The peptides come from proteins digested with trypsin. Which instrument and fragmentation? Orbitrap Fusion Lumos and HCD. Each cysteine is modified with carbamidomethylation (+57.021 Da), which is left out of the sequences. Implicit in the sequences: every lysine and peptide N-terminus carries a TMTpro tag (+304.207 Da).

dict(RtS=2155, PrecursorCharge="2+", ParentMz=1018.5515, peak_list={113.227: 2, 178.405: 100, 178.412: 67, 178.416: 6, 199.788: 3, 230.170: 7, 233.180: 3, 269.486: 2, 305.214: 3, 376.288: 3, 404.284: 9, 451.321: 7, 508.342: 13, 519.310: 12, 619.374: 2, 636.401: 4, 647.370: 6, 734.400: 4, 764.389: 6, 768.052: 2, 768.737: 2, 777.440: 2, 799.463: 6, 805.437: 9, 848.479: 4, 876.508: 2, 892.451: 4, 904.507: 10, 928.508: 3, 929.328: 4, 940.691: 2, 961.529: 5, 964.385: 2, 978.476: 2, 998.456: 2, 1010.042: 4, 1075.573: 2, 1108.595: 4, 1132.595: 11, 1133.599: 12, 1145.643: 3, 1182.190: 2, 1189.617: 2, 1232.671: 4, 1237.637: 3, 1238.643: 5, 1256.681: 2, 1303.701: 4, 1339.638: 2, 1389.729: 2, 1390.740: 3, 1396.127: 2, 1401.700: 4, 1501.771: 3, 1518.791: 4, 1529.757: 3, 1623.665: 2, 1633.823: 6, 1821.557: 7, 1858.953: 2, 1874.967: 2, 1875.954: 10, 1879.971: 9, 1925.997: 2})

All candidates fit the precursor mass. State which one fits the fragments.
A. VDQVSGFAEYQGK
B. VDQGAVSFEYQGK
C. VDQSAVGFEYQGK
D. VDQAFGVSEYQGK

C - VDQSAVGFEYQGK. Count of matched b and y ions: 11 for A, 13 for B, 17 for C and 11 for D.

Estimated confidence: 99%
Labelled peaks:
m/z 305.214: intact tag
m/z 376.288: a1
m/z 404.284: b1
m/z 451.321: y1
m/z 508.342: y2
m/z 519.310: b2
m/z 619.374: a3
m/z 636.401: y3
m/z 647.370: b3
m/z 734.400: b4
m/z 777.440: a5
m/z 799.463: y4
m/z 805.437: b5
m/z 876.508: a6
m/z 904.507: b6
m/z 928.508: y5
m/z 961.529: b7
m/z 1010.042: precursor-NH3++
m/z 1075.573: y6
m/z 1108.595: b8
m/z 1132.595: y7
m/z 1133.599: y7 isotope
m/z 1237.637: b9
m/z 1389.729: y10
m/z 1390.740: y10 isotope